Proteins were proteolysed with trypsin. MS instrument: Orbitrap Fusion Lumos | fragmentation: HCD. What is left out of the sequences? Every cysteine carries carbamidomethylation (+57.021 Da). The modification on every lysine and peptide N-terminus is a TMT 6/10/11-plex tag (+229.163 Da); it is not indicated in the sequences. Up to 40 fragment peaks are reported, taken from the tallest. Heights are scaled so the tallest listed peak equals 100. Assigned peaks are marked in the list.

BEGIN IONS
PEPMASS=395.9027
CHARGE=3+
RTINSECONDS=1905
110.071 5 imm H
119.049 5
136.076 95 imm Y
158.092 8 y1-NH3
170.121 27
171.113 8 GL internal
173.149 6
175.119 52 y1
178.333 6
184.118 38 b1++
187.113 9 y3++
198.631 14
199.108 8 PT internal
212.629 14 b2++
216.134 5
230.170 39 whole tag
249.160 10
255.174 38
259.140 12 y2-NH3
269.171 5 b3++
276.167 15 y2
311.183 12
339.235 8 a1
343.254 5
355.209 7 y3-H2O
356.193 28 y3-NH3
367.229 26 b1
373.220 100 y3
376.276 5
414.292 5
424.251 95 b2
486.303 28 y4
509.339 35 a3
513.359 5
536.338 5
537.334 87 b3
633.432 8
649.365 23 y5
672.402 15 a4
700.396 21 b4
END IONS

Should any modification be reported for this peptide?
None.

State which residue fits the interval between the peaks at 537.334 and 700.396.
The gap equals 163.062 and corresponds to tyrosine (Y), which has a residue mass of 163.063.

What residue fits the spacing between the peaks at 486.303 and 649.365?
The spacing of 163.062 matches tyrosine (Y), whose residue mass is 163.063.

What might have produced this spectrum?
HGLYLPTR
Confidence in the match: near certain, 99%

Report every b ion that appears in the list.
b1, b2, b3 and b4.